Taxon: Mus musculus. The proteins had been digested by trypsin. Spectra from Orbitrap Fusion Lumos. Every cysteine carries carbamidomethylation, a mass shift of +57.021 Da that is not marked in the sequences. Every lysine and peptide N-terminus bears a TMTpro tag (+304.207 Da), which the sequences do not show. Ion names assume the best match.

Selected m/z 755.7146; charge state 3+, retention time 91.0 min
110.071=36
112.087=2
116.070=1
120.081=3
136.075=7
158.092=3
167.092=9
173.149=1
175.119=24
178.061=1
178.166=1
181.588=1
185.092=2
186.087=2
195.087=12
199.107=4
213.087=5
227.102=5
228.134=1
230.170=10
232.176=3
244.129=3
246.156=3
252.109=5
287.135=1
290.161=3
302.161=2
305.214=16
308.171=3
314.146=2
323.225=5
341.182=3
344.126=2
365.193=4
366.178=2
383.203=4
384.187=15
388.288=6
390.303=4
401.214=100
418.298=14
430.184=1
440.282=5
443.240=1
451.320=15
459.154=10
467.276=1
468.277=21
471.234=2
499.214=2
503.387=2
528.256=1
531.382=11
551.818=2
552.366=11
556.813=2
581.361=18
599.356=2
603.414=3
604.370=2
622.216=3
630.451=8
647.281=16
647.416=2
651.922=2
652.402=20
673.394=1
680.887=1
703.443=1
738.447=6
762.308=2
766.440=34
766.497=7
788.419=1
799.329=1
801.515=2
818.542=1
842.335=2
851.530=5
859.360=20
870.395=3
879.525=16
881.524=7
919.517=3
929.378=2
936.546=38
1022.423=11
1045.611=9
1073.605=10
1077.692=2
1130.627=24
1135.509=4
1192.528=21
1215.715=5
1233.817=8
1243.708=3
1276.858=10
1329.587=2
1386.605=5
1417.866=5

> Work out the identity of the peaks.
mz,ion
175.12,y1 +R
401.21,y3 +PE
647.28,y5 +MD
762.31,y6 +D
859.36,y7 +P
430.18,y7++
1022.42,y8 +Y
1135.51,y9 +L
1192.53,y10 +G
1329.59,y11 +H
1386.61,y12 +G
468.28,b1 +Y
581.36,b2 +I
652.40,b3 +A
766.44,b4 +N
879.53,b5 +L
936.55,b6 +G
1073.61,b7 +H
1130.63,b8 +G
1243.71,b9 +L
158.09,y1-NH3
287.14,y2-NH3
383.20,y3-H2O
384.19,y3-NH3
499.21,y4-NH3
842.34,y7-NH3
919.52,b6-NH3
556.81,b8-H2O++
440.28,a1
738.45,a4
851.53,a5
1045.61,a7
1215.72,a9
167.09,GH-CO internal
185.09,PD-CO internal
186.09,AN internal
195.09,GH internal
199.11,PE-CO internal
213.09,PD internal
227.10,PE internal
228.13,NL internal
252.11,GHG internal
308.17,LGH internal
344.13,PDM internal
365.19,LGHG internal
459.15,PDMD internal
471.23,HGLY internal
110.07,imm. H
112.09,imm. R-NH3
136.08,imm. Y
305.21,cleaved tag

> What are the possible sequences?
YIANLGHGLYPDMDPER
Estimated probability: 99%

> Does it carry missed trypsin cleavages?
There are none.

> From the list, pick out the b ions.
b1, b2, b3, b4, b5, b6, b7, b8 and b9.

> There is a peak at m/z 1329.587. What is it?
The peak at m/z 1329.587 belongs to y11, i.e. the last 11 residues (HGLYPDMDPER), charge 1+.

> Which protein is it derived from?
Uroporphyrinogen decarboxylase (Urod, P70697), residues 333 to 349.